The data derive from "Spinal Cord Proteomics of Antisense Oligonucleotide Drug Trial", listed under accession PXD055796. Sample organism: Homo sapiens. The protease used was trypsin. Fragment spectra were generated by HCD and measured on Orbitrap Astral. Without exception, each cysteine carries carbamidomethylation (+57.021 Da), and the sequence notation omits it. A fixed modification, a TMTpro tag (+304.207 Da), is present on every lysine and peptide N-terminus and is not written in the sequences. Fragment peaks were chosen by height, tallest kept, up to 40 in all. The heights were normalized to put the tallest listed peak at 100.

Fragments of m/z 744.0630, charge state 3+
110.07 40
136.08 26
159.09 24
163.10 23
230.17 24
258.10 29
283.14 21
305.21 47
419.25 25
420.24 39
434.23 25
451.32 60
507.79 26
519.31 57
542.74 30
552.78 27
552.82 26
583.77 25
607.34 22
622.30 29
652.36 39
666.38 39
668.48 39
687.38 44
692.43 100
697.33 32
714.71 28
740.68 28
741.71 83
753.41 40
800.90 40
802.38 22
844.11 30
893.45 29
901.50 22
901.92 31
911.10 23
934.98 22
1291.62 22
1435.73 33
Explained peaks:
mz,ion
692.43,y4
451.32,y1
519.31,b2
305.21,tag ion
753.41,b4
666.38,b3
420.24,b1
552.82,y8 2+
Proposed peptide: DVFSCNVGNLQPGSK (prob. 0.99)
PTMs: only the fixed ones | Elemental formula: C84[13C]14H158N22[15N]4O30S | Monoisotopic mass: 2229.1709 Da | Intensity explained: 30% | Bonds covered: 7 of 14 | Source protein: von Willebrand factor A domain-containing protein 5A (VWA5A, O00534) | Protein positions: 108-122 | Order taken from the database: C5-V7, G8-Q11, P12-S14